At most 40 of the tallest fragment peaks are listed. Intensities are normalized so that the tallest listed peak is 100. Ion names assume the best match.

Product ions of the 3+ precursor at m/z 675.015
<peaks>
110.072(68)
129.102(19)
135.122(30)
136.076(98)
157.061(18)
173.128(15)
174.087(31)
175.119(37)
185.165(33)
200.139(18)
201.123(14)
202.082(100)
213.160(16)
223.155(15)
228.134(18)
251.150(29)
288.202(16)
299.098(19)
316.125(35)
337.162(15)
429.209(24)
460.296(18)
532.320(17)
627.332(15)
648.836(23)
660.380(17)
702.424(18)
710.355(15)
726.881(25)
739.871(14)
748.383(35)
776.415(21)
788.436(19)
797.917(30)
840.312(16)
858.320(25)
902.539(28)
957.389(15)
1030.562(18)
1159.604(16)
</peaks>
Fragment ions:
175.119  y1 +R
288.202  y2 +I
532.320  y4 +SR[+0.9840]
660.380  y5 +Q
788.436  y6 +Q
1030.562  y8 +EL
1159.604  y9 +E
648.836  y10 2+ +H
748.383  y13 2+ +GAA
797.917  y14 2+ +V
202.082  b2 +NS
316.125  b3 +N
429.209  b4 +L
739.871  y13-NH3 2+
299.098  b3-NH3
174.087  a2
185.165  internal LV-CO
200.139  internal NL-CO
213.160  internal LV
228.134  internal NL
337.162  internal GAAH
110.072  imm H
Suggested sequence: NSNLVGAAHEELQQSR[+0.9840]IR
Match confidence: 0.90
Modifications: citrullination on R16
Formula: C83H139N29O30
Monoisotopic mass: 2022.0243 Da
Share of listed intensity explained: 59%
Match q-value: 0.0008

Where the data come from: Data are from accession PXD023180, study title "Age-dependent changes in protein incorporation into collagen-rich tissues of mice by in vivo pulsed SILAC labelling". Organism of origin: Mus musculus. Male mice were fed a heavy-lysine SILAC diet for 3-week pulses at different ages (weaning to 7 weeks, with or without a 3-week light chase; 12–15 weeks; 42–45 weeks). The study measured new protein incorporation into cartilage, bone, skin and plasma to follow proteome turnover during skeletal growth and ageing. Recorded for this sample: treatment: pulsed SILAC heavy lysine diet. Protease: trypsin. Spectra were acquired by HCD fragmentation.